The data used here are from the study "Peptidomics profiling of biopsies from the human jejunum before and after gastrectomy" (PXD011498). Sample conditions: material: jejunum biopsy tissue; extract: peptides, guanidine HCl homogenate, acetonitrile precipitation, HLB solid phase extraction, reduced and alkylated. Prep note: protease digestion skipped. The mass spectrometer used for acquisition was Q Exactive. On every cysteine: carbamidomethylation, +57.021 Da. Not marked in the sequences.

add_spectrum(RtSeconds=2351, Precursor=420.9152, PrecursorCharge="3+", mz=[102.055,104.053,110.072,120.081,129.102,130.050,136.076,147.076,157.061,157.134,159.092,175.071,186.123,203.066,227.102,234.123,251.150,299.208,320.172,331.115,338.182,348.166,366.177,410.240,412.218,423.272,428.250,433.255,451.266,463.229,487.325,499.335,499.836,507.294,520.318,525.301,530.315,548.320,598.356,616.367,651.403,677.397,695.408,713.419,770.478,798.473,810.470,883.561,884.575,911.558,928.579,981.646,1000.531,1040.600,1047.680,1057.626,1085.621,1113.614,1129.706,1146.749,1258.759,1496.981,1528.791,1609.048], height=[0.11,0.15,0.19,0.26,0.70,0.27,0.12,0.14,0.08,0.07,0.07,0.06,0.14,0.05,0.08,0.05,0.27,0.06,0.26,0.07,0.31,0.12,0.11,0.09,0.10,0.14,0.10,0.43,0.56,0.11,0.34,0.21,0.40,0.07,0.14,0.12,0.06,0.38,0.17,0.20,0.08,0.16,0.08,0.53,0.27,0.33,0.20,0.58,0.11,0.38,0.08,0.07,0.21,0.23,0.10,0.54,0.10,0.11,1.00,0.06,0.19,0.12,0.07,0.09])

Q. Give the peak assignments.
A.
- 487.325: y5
- 616.367: y6 +E
- 713.419: y7 +P
- 810.470: y8 +P
- 251.150: b2 +IH
- 338.182: b3 +S
- 451.266: b4 +L
- 548.320: b5 +P
- 598.356: y6-H2O
- 695.408: y7-H2O
- 320.172: b3-H2O
- 433.255: b4-H2O
- 423.272: a4
- 299.208: internal-GKL
- 412.218: internal-PEGK
- 428.250: internal-EGKL
- 525.301: internal-PEGKL
- 102.055: E immonium
- 110.072: H immonium

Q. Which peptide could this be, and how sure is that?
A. IHSLPPEGKLGI, probability 0.99